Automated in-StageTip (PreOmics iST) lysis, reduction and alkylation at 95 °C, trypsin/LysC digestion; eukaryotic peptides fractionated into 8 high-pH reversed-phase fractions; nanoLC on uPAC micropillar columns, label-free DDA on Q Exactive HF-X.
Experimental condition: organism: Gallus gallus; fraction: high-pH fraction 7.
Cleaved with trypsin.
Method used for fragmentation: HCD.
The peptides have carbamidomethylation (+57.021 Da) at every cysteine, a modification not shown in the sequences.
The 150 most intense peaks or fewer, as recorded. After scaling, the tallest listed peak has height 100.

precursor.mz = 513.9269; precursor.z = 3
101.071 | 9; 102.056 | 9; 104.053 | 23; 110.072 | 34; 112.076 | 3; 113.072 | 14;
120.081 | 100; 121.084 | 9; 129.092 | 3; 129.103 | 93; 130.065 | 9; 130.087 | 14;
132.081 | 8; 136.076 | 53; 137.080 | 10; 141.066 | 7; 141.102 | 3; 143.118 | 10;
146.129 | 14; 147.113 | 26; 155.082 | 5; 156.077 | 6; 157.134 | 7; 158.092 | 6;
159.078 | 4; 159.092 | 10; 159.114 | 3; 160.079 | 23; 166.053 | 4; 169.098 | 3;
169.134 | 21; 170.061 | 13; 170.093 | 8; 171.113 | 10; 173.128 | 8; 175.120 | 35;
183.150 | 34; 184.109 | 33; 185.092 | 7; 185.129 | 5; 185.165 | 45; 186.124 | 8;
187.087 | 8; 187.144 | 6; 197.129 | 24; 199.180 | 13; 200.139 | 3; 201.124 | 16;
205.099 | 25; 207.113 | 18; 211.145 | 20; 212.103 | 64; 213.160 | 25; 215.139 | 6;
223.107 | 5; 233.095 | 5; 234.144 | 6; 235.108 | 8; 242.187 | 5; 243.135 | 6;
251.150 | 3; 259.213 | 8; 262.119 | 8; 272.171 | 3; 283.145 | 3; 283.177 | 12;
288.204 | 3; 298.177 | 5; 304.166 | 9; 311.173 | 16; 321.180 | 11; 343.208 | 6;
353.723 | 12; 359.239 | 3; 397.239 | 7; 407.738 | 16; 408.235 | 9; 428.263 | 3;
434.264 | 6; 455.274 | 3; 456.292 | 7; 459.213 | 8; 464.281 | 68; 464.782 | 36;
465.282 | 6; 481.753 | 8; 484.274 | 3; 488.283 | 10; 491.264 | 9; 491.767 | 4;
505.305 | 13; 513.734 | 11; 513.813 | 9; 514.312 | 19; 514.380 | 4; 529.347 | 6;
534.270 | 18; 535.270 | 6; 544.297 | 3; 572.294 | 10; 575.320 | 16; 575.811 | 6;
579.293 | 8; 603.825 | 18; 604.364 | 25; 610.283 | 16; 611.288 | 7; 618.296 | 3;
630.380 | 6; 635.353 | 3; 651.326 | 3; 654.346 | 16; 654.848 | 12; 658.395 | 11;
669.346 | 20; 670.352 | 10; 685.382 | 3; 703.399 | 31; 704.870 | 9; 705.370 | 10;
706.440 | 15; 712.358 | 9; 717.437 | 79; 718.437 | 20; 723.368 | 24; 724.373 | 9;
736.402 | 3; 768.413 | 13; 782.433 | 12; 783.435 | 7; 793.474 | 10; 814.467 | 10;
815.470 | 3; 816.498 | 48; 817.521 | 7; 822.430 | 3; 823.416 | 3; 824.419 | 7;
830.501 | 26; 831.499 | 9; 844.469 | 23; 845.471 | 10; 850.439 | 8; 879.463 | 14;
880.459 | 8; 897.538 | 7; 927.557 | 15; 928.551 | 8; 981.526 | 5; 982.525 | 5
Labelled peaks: {"101.071": "imm. Q", "102.056": "imm. E", "104.053": "imm. M", "110.072": "imm. H", "158.092": "y1-NH3", "159.092": "imm. W", "175.120": "y1", "205.099": "a2", "233.095": "b2", "321.180": "y5-NH3++", "491.264": "y7++", "491.767": "y7++ M+1", "529.347": "y4", "575.320": "y9++", "603.825": "y10++", "654.346": "y11++", "654.848": "y11++ M+1", "658.395": "y5", "704.870": "y12++", "705.370": "y12++ M+1", "844.469": "y6", "845.471": "y6 M+1", "981.526": "y7", "982.525": "y7 M+1"}
Leading candidate: MTTGPAHWELLQR
Certainty: fairly high, 95%
PTMs: none
Monoisotopic mass: 1538.7664 Da
Intensity explained: 15%
Backbone bonds with an ion: 9 of 12
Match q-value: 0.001
Termini: one end was not made by the enzyme
Residues the ladder does not order: P5-A6, L10-Q12